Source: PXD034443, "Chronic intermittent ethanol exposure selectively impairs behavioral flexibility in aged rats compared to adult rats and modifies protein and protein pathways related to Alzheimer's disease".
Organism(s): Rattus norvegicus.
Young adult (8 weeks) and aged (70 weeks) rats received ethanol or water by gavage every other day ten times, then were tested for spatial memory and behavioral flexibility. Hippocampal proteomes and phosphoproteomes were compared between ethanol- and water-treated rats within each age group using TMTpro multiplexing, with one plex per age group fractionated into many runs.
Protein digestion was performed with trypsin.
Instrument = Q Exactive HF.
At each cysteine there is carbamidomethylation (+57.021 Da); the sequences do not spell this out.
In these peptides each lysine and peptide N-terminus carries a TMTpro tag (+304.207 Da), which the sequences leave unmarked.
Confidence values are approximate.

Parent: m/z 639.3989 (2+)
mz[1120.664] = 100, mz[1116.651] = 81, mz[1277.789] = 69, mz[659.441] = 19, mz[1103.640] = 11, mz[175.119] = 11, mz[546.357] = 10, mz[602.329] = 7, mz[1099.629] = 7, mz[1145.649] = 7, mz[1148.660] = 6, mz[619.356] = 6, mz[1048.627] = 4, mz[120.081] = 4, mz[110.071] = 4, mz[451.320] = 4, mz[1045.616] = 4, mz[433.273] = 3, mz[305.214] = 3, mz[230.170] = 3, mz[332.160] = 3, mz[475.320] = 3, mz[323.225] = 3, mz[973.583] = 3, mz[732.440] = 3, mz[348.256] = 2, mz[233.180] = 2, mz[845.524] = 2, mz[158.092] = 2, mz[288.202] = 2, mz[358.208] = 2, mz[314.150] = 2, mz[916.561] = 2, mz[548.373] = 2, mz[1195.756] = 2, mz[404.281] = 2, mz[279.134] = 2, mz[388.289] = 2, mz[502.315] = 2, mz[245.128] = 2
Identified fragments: 175.12 [y1], 288.20 [y2], 619.36 [y5], 732.44 [y6], 845.52 [y7], 916.56 [y8], 433.27 [b2], 546.36 [b3], 659.44 [b4], 158.09 [y1-NH3], 358.21 [y3-NH3], 602.33 [y5-NH3], 1277.79 [parent], 120.08 [imm(F)], 305.21 [whole tag]
Proposed sequence: GALLPFSLR 99%
Modified residues: only the fixed ones; Calculated monoisotopic mass: 1276.7828 Da; Mass error: +0.4 ppm; Protein: Exocyst complex component 2 (Exoc2, O54921); Taxon: Rattus norvegicus; Precursor neutral mass: 1276.783 Da; Stretches of unproven order: P5-S7